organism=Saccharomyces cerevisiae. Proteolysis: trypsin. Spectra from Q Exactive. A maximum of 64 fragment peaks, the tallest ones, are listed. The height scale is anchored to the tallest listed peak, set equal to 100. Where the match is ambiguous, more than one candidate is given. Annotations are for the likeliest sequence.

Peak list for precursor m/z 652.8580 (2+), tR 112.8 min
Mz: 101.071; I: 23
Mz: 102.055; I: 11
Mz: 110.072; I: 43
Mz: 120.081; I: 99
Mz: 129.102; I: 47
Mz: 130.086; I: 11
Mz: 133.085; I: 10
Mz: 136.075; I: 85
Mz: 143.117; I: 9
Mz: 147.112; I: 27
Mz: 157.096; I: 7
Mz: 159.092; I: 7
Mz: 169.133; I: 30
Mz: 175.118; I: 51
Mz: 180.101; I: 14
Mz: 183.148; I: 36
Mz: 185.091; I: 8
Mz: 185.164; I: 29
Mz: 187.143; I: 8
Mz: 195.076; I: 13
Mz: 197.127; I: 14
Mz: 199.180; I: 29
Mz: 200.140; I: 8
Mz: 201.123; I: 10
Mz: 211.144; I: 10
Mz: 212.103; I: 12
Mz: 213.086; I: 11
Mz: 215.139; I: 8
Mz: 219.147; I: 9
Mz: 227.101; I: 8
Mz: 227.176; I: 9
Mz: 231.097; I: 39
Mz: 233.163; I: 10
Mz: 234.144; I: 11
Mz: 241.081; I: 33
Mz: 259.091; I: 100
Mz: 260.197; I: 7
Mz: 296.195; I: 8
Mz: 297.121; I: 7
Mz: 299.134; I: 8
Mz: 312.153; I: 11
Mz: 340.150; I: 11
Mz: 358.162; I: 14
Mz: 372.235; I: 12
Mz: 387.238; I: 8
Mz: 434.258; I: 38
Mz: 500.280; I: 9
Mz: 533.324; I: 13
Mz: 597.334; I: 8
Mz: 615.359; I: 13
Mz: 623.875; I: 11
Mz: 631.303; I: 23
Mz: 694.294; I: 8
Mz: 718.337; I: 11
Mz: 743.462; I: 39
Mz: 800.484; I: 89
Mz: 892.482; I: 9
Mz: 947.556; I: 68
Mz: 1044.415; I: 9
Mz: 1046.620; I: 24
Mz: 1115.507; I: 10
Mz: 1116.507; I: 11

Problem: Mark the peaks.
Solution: y1 147.112; y2 234.144; y4 434.258; y5 533.324; y7 743.462; y7 2+ 372.235; y8 800.484; y9 947.556; y10 1046.620; b2 259.091; b3 358.162; y1-H2O 129.102; y1-NH3 130.086; b2-H2O 241.081; b3-H2O 340.150; a1 102.055; a2 231.097; int(PI-CO) 183.148; int(VT) 201.123; int(PI) 211.144; Imm-F 120.081

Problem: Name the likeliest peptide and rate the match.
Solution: EEVFGPIVTVSK (0.99)

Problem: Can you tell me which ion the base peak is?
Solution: The ion at m/z 259.091 is b2, corresponding to the first 2 residues (EE), charge 1+.

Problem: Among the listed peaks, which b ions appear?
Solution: b2 and b3.

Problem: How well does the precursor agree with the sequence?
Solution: The theoretical value, m/z 652.8585, yields a relative error of -0.7 ppm.